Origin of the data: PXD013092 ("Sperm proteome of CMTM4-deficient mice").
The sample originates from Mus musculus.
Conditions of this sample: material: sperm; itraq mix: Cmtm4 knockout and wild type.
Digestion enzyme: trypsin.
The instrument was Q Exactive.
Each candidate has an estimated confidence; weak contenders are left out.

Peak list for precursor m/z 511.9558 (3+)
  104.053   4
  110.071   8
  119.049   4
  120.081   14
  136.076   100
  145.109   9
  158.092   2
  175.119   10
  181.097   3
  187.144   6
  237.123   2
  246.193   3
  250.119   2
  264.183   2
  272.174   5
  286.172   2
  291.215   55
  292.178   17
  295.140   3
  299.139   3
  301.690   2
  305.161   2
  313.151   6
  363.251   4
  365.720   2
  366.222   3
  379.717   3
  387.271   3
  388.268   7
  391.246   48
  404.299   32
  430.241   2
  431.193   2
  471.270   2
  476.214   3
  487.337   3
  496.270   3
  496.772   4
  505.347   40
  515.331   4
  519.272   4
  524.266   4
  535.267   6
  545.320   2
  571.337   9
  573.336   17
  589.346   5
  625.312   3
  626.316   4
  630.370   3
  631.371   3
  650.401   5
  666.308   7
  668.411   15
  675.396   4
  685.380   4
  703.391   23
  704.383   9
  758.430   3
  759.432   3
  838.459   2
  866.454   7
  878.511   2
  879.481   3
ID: (itraq4)-FVPTNYYTLK(itraq4)
Match confidence: 0.99
Modified residues: an iTRAQ 4-plex tag on the N-terminus and an iTRAQ 4-plex tag on K10 | Chemical formula: C69[13C]6H112N14[15N]2O18 | Mass error: -1.7 ppm | Explained intensity: 72% | Bond coverage: 8 of 9 | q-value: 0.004 | From protein: Aminomethyltransferase, mitochondrial (Amt, Q8CFA2) | Residues: 394-403 | Neutral mass: 1532.846 Da | Cleavage: one end was not made by the enzyme
Marked peaks:
291.22 y1 +K(itraq4)
404.30 y2 +L
505.35 y3 +T
668.41 y4 +Y
292.18 b1 +(itraq4)-F
391.25 b2 +V
589.35 b4 +PT
703.39 b5 +N
866.45 b6 +Y
387.27 y2-NH3
487.34 y3-H2O
650.40 y4-H2O
571.34 b4-H2O
685.38 b5-H2O
264.18 a1
363.25 a2
675.40 a5
838.46 a6
295.14 PTN-H2O internal
313.15 PTN internal
476.21 PTNY internal
120.08 Imm-F
136.08 Imm-Y
145.11 tag ion